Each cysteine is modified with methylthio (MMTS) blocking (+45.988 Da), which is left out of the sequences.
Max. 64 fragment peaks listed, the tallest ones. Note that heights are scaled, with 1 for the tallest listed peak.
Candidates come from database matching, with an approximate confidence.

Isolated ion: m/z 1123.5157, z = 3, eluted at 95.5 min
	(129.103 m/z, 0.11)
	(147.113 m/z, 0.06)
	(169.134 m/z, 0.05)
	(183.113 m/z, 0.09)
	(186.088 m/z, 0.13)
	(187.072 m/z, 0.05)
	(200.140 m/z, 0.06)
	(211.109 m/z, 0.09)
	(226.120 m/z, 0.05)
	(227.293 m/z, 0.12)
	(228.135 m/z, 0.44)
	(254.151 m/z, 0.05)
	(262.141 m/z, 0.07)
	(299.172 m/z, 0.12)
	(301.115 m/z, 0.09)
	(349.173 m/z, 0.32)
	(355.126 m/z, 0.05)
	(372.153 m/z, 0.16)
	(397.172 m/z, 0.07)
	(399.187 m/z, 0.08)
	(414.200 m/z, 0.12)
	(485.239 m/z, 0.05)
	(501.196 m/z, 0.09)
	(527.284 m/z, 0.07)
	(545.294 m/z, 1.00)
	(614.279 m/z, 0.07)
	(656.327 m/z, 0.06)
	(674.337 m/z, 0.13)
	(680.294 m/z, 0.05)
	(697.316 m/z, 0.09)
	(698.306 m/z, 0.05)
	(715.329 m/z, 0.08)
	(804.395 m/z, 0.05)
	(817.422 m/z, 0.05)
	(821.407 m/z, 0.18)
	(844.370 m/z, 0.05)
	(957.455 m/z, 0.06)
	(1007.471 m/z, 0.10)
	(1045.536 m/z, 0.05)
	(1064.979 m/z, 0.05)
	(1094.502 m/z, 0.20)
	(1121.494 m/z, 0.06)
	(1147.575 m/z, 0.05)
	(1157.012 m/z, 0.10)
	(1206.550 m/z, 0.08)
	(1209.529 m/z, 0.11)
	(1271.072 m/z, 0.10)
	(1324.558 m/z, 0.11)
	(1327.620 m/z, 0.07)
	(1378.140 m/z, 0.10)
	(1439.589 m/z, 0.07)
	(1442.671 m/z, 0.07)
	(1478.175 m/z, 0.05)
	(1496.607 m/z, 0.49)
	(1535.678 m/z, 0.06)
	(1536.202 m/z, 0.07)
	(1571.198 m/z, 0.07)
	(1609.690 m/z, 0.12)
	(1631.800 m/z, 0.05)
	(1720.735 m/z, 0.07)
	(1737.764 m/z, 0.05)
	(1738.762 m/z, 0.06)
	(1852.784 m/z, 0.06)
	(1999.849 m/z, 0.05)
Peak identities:
- y5, 545.29
- y14, 1496.61
- b2, 228.14
- y3, 349.17
- y10, 1094.50
- y7, 821.41
- NADA internal, 372.15
- y6, 674.34
- NA internal, 186.09
- b3, 299.17
- b4, 414.20
- y15, 1609.69
- y12, 1324.56
- y11, 1209.53
- y1-H2O, 129.10
- y25 2+, 1378.14
- y9, 1007.47
- y21 2+, 1157.01
- y23 2+, 1271.07
- b2-NH3, 211.11
- b7-H2O, 697.32
- NAD internal, 301.12
- b7, 715.33
- y22 2+, 1206.55
- PVSD internal, 399.19
- y13, 1439.59
- b4-NH3, 397.17
- y5-H2O, 527.28
- b6, 614.28
- y29 2+, 1571.20
- y24 2+, 1327.62
- y26 2+, 1442.67
- y16-NH3, 1720.74
- y2, 262.14
- y20 2+, 1121.49
- y6-H2O, 656.33
- y17, 1852.78
- y1, 147.11
- y16 iso1, 1738.76
- y28 2+, 1535.68
- b9, 957.46
- a2, 200.14
- b5, 485.24
- b15, 1631.80
- y18, 1999.85
- b7-NH3, 698.31
- y27 2+, 1478.18
- AD internal, 187.07
- y16, 1737.76
Proposed peptides: {"INADAETLEVANKFDQIGDDDSGEFEPVSDK": "99%"}
Elemental formula: C143H218N36O58
Calculated mass: 3367.5216 Da
Intensity explained: 87%
Bond coverage: 26 of 30
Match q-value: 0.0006
Neutral mass: 3367.525 Da
Stretches of unproven order: I1-N2, N12-K13, G23-E24, P27-V28

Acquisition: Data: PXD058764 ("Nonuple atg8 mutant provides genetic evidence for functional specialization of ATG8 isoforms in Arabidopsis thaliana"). Sample from Arabidopsis thaliana. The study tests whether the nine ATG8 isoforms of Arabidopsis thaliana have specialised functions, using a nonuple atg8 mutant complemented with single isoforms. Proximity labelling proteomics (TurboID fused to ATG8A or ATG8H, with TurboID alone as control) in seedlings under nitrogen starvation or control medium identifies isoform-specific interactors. Experimental condition: strain: Col-0; material: seedlings, 7-day-old; extract: streptavidin pull-down of biotinylated proteins, on-bead trypsin digest. The digestion used trypsin. Acquired on Orbitrap Exploris 480 with HCD.